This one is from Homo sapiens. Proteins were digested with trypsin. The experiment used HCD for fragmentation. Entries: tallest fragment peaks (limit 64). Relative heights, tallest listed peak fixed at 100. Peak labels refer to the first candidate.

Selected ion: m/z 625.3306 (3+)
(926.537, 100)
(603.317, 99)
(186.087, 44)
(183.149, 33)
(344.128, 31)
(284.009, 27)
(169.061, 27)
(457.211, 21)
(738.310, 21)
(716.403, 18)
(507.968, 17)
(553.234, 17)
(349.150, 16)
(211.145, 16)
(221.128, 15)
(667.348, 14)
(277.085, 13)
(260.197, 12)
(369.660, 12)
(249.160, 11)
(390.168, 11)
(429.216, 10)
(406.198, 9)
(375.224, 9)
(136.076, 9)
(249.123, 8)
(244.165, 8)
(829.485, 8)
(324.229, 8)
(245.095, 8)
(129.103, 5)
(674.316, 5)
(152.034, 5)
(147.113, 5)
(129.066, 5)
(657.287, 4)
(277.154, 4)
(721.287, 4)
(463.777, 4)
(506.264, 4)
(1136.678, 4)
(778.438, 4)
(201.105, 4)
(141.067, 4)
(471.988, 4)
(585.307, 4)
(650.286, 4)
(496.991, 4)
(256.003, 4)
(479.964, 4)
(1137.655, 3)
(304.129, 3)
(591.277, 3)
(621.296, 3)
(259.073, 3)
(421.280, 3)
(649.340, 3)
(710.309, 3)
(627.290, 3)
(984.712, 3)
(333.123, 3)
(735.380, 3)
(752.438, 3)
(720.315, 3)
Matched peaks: y1 147.113, y2 260.197, y3 375.224, y4 506.264, y5 603.317, y6 716.403, y7 829.485, y8 926.537, y8^2 463.777, y10 1136.678, b2 186.087, b3 349.150, b5 591.277, b6 738.310, y1-H2O 129.103, y5-H2O 585.307, b2-NH3 169.061, b6-CH4SO 674.316, b6-NH3 721.287, internal PL-CO 183.149, internal PL 211.145, internal M[+15.9949]P 245.095, internal YL-CO 249.160, internal EM[+15.9949]-H2O 259.073, internal EM[+15.9949] 277.085, internal YL 277.154, internal LPL 324.229, internal PMD 344.128, internal LEM[+15.9949] 390.168, internal YLE 406.198, internal PLPL 421.280, internal LPMD 457.211, internal YLEM[+15.9949] 553.234, internal PLLPMD 667.348, imm. Y 136.076
Assignment: GQYLEM[+15.9949]PLPLLPMDLK
Match probability: 0.99
Modifications: oxidation on M6
Precursor mass error: -1.6 ppm
Matched intensity: 78%
Bonds covered: 12 of 15
Source protein: Collagen alpha-2(VIII) chain (COL8A2, P25067)
Protein positions: 61-76
Taxon: Homo sapiens
Measured neutral mass: 1872.970 Da
Order not fixed by the main ion series: G1-Q2, L4-E5, P7-L8